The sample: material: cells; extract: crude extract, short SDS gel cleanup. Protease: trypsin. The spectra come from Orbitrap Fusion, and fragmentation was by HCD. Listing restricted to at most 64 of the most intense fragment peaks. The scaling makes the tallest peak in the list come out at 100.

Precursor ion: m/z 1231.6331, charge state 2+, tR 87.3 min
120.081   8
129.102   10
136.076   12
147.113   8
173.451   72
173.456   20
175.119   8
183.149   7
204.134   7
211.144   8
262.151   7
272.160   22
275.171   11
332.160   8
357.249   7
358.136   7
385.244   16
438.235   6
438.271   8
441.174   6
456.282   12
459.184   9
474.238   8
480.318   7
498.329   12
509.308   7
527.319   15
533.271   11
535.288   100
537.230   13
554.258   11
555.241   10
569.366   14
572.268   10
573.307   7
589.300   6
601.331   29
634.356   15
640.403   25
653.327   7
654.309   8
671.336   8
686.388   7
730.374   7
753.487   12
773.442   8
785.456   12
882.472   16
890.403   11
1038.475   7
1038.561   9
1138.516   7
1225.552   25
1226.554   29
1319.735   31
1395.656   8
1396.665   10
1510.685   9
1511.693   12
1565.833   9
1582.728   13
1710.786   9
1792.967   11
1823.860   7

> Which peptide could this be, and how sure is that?
SALILAALQADGISTFC[Carbamidomethyl]EPELSR
Assignment confidence: secure, 99%

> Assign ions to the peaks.
601.331	y5
1226.554	y10 M+1
640.403	b7
1225.552	y10
272.160	b3
385.244	b4
569.366	b6
753.487	b8
1511.693	y13 M+1
498.329	b5
890.403	y7
1396.665	y12 M+1
1510.685	y13
1395.656	y12
120.081	immonium F
175.119	y1
730.374	y6
262.151	y2
480.318	b5-H2O
357.249	a4
1138.516	y9

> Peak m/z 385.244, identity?
The peak at m/z 385.244 belongs to b4, i.e. the first 4 residues (SALI), charge 1+.

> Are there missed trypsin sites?
None were missed.

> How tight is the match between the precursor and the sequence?
The error is -0.3 ppm relative to the theoretical m/z of 1231.6334.